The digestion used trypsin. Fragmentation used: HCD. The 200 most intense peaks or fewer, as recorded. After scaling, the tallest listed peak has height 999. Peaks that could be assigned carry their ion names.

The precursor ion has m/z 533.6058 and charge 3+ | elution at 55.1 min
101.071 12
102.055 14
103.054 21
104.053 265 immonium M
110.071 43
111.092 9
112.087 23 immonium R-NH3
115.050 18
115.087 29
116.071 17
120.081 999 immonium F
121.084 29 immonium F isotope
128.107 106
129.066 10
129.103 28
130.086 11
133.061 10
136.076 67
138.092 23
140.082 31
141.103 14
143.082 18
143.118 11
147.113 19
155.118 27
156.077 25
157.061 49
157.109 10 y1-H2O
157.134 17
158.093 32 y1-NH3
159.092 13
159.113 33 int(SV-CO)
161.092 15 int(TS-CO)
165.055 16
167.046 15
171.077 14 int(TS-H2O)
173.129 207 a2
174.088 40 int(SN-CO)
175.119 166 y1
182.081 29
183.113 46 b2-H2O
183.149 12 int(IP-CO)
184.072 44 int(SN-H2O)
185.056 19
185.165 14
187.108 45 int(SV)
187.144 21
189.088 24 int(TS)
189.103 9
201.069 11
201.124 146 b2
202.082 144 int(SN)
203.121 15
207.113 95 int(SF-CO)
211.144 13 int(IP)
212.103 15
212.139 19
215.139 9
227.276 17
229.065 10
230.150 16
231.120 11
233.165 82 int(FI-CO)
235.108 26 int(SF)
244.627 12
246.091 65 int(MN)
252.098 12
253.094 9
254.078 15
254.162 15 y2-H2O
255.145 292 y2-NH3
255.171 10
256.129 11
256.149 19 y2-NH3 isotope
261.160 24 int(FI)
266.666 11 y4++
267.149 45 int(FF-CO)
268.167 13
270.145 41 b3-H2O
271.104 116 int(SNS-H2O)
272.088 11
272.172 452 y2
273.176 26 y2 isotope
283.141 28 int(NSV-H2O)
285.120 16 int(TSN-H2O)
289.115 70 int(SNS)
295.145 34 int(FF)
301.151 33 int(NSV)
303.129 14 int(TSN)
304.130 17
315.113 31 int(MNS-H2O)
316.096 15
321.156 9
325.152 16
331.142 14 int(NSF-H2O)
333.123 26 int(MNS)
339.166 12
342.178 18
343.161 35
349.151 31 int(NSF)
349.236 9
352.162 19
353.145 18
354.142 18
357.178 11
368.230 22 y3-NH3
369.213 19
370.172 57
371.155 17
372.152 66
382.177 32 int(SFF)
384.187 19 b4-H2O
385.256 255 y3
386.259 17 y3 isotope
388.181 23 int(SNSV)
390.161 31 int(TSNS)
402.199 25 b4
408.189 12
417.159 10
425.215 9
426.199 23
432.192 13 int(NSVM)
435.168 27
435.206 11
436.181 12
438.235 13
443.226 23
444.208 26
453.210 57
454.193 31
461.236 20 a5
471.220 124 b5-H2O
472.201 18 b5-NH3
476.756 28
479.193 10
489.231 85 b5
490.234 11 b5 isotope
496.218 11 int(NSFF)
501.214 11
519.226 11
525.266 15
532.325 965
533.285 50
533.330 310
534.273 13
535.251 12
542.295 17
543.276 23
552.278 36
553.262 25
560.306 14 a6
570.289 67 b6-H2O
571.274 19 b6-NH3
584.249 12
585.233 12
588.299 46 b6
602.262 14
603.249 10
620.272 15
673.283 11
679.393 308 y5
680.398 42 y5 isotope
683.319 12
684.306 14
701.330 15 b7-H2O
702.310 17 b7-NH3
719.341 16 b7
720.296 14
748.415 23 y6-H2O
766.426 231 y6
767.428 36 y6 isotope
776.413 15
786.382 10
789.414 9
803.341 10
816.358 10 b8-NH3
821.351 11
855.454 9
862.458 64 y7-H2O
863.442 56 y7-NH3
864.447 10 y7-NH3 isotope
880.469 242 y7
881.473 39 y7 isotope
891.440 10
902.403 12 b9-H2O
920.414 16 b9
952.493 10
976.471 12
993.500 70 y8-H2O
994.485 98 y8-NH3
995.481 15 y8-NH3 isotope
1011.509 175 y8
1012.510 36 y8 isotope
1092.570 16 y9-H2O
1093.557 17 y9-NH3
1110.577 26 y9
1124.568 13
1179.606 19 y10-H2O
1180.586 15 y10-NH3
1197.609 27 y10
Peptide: VTSNSVMNSFFIPR
Confidence: 99%
PTMs: none | Molecular formula: C71H111N19O21S | Matched intensity: 66% | Bonds covered: 11 of 13 | Measured neutral mass: 1597.796 Da | Residues whose order the peaks leave open: V1-T2, S3-N4